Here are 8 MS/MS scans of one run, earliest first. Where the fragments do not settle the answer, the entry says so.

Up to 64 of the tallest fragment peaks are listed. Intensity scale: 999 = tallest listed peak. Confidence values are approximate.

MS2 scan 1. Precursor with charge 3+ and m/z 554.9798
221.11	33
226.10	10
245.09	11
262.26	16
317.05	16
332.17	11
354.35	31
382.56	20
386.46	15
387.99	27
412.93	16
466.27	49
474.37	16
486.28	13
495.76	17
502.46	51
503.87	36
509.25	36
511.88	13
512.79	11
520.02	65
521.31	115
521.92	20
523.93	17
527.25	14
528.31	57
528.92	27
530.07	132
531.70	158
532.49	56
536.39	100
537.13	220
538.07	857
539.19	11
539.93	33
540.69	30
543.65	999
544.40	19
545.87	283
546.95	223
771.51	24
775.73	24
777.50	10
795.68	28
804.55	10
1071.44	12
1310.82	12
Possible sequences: no peptide assigned

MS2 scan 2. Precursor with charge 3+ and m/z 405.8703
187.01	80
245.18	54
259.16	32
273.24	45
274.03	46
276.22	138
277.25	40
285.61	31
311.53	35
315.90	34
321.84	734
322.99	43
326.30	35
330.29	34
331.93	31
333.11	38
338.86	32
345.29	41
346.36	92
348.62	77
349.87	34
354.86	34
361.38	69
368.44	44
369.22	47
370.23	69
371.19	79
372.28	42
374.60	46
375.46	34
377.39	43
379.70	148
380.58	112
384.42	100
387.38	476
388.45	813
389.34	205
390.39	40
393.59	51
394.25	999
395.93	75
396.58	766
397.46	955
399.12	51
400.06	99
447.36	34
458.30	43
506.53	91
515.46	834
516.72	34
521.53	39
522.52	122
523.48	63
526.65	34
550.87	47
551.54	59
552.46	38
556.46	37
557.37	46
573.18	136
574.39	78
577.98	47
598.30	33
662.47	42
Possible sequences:
1. ADNTGDPELRK [65%]
2. anything else [35%]
Fragment assignments: {"515.46": "y9++", "321.84": "y5++", "379.70": "y6++", "573.18": "y10++", "400.06": "parent-H2O+++", "506.53": "y9-H2O++", "187.01": "b2"}

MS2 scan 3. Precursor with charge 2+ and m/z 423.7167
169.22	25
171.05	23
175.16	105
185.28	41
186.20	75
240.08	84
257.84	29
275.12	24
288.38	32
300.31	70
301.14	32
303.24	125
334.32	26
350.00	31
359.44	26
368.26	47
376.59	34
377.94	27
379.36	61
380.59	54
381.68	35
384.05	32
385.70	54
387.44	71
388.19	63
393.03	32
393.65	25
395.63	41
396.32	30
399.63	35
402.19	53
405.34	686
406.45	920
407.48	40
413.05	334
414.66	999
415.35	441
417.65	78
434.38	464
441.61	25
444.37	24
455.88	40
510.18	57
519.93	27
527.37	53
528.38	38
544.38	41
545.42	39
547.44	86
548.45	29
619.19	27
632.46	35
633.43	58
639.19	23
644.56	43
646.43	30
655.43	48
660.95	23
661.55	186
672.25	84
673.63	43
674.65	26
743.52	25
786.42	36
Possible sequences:
1. ANNLMQR [90%]
Bonds covered: 5 of 6; From protein: Protein translocase subunit SecA (secA, A0A1M5ZS08)
Fragment assignments: {"414.66": "parent-H2O++", "434.38": "y3", "413.05": "b4", "661.55": "y5", "303.24": "y2", "175.16": "y1", "547.44": "y4", "672.25": "b6", "186.20": "b2", "300.31": "b3", "527.37": "b5-NH3", "655.43": "b6-NH3", "544.38": "b5", "396.32": "b4-NH3", "548.45": "y4 isotope", "169.22": "b2-NH3"}

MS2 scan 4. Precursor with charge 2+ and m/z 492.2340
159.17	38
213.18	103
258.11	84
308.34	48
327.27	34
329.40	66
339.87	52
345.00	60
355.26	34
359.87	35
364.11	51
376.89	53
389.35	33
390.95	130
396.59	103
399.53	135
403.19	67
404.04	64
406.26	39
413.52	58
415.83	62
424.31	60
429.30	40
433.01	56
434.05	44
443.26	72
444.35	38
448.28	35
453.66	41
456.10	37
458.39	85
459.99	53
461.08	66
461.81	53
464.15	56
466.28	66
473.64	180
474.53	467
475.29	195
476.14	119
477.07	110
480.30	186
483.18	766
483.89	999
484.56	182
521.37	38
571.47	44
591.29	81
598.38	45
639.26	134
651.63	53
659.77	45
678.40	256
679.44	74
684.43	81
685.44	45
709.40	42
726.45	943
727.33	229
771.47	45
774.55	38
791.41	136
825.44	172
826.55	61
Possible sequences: unknown

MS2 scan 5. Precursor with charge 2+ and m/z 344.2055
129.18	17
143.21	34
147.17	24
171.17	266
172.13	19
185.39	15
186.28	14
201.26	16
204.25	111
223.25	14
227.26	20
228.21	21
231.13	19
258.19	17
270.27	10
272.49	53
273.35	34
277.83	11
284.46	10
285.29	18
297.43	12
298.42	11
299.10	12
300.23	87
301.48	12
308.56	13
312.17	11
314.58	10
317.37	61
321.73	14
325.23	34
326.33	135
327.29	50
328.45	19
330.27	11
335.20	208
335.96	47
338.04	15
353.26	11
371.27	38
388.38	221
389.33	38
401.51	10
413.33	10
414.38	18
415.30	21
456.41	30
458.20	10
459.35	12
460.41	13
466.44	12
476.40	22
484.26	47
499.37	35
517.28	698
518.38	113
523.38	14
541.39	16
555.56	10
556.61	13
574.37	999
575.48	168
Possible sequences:
1. LGEALGK [95%]
Bonds covered: 6 of 6; From protein: Elongation factor G (fusA, A0A1M5ZRX4)
Fragment assignments: {"574.37": "y6", "517.28": "y5", "171.17": "b2", "388.38": "y4", "335.20": "parent-H2O++", "575.48": "y6 isotope", "518.38": "y5 isotope", "204.25": "y2", "300.23": "b3", "317.37": "y3", "484.26": "b5", "389.33": "y4 isotope", "499.37": "y5-H2O", "143.21": "a2", "456.41": "a5", "147.17": "y1"}

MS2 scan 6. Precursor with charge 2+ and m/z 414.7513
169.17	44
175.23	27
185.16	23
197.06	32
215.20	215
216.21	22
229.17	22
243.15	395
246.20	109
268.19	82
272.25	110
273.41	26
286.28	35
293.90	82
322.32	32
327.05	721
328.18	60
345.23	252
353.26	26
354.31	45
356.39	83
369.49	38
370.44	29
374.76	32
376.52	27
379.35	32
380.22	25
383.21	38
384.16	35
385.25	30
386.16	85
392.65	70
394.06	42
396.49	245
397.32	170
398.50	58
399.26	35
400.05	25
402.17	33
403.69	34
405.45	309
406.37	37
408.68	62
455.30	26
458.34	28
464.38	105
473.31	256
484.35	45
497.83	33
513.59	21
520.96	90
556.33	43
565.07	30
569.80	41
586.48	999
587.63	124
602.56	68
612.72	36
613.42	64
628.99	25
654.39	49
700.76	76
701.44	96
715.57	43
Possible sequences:
1. LEIQVAR [95%]
Bonds covered: 5 of 6; From protein: alpha-L-rhamnosidase (SAMN02745229_01131, A0A1M5WRS6)
Fragment assignments: {"586.48": "y5", "243.15": "b2", "405.45": "parent-H2O++", "473.31": "y4", "345.23": "y3", "215.20": "a2", "587.63": "y5 isotope", "246.20": "y2", "356.39": "b3", "293.90": "y5++", "654.39": "b6", "484.35": "b4", "175.23": "y1", "229.17": "y2-NH3"}

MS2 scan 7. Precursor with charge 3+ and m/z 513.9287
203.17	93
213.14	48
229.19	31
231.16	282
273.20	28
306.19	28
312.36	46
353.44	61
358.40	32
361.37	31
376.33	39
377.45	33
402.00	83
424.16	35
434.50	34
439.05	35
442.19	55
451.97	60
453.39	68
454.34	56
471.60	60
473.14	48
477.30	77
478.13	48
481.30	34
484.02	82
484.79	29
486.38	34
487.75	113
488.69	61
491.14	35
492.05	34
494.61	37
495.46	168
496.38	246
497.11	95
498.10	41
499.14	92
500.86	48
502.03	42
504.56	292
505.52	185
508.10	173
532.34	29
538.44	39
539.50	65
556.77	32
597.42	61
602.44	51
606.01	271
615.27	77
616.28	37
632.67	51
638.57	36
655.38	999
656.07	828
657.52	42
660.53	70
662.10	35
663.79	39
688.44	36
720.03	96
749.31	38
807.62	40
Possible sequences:
1. TEVQDYVIDAMKK [80%]
2. anything else [20%]
Fragment assignments: {"655.38": "y11++", "231.16": "b2", "606.01": "y10++", "508.10": "parent-H2O+++", "720.03": "y12++", "203.17": "a2", "484.02": "y8++", "477.30": "y4"}

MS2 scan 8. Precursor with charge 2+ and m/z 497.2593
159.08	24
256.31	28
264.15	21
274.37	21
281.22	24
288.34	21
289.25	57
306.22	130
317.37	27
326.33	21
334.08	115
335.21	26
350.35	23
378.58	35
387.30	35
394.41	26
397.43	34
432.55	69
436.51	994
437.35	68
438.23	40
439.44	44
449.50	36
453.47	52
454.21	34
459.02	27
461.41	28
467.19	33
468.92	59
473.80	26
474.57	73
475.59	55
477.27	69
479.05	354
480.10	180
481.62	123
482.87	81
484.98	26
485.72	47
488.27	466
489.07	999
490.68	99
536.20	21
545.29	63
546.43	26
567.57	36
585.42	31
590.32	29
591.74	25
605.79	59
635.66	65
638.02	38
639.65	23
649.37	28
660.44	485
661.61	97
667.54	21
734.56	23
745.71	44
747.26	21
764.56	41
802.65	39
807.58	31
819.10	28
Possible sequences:
1. WFDASLVR [80%]
2. anything else [20%]
Fragment assignments: {"489.07": "parent-NH3++", "660.44": "y6", "488.27": "parent-H2O++", "306.22": "a2", "334.08": "b2", "661.61": "y6 isotope", "545.29": "y5", "387.30": "y3", "807.58": "y7", "546.43": "y5 isotope"}

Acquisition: Digest: trypsin. For these spectra the fragmentation method was CID. Fragment masses are of low resolution, good to about 0.5 m/z.